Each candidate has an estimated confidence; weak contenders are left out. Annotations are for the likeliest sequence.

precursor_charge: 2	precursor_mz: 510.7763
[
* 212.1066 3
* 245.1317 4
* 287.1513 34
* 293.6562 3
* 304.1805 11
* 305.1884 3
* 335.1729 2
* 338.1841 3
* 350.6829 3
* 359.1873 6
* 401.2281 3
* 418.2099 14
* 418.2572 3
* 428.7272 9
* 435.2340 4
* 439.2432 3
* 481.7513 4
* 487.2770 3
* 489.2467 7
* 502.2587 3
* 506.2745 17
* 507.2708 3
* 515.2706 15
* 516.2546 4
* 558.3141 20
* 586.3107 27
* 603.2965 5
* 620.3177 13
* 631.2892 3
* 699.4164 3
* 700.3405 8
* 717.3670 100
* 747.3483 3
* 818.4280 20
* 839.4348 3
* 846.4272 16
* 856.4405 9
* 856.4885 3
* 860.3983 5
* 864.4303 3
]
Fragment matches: y2 (338.1841) | y3 (435.2340) | y4 (506.2745) | y5 (620.3177) | y6 (717.3670) | y6++ (359.1873) | b2 (304.1805) | b3 (401.2281) | b4 (515.2706) | b5 (586.3107) | b5++ (293.6562) | b7 (846.4272) | y3-NH3 (418.2099) | y4-NH3 (489.2467) | y5-NH3 (603.2965) | y6-NH3 (700.3405) | y7-NH3 (856.4405) | y7-NH3++ (428.7272) | b2-NH3 (287.1513) | a4 (487.2770) | a5 (558.3141) | a7 (818.4280) | p-NH3++ (502.2587) | internal-RPNA (439.2432)
Possible peptides:
1. FRPNAPYR, 0.99
Formula: C47H69N15O11 | Calculated mass: 1019.5301 Da | Share of listed intensity explained: 88% | Protein: 4-aminobutyrate aminotransferase, mitochondrial (ABAT, P80404) | Residues: 370-377 | Neutral mass: 1019.538 Da | Peptide ends: one end was not made by the enzyme

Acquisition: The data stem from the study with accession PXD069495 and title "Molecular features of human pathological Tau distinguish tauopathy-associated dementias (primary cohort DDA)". The sample under study is from Homo sapiens. Conditions of this sample: material: cerebral cortex; clinical group: chronic traumatic encephalopathy; extract: sarkosyl-insoluble fraction. The peptides result from digestion with trypsin. Instrument used: timsTOF Pro.